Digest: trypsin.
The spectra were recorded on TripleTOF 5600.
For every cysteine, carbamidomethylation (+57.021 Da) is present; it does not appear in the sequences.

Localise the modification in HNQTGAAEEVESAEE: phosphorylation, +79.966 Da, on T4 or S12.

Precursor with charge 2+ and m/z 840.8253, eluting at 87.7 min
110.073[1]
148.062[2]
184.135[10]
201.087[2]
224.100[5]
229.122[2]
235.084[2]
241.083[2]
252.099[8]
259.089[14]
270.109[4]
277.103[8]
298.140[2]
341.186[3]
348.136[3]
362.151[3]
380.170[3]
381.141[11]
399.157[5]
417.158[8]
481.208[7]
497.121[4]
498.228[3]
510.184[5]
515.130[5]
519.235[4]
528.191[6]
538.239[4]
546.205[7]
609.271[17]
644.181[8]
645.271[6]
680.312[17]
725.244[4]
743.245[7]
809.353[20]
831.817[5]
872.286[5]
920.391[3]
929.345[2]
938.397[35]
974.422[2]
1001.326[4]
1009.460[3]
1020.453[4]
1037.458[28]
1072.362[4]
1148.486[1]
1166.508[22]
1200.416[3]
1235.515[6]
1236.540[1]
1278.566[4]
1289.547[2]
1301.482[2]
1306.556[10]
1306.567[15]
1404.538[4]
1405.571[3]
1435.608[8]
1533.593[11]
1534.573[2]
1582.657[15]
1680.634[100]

Site assignment: S12 (HNQTGAAEEVES[Phospho]AEE). Fits S12, not T4: b9 at 938.397, b10 at 1037.458 and b11 at 1166.508.

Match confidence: 0.99
Marked peaks:
110.073 Imm-H
148.062 y1
201.087 internal-AE
235.084 b2-NH3
259.089 y2-H2O
277.103 y2
348.136 y3
362.151 b3-H2O
380.170 b3
417.158 y4-H3PO4
481.208 b4
497.121 y4-H2O
515.130 y4
519.235 b10 2+
538.239 b5
546.205 y5-H3PO4
609.271 b6
644.181 y5
645.271 y6-H3PO4
680.312 b7
725.244 y6-H2O
743.245 y6
809.353 b8
831.817 precursor-H2O 2+
872.286 y7
920.391 b9-H2O
938.397 b9
1001.326 y8
1020.453 b10-NH3
1037.458 b10
1072.362 y9
1148.486 b11-H2O
1166.508 b11
1200.416 y11
1235.515 b12-H3PO4
1301.482 y12
1306.567 b13-H3PO4
1404.538 b13
1435.608 b14-H3PO4
1533.593 b14
1680.634 precursor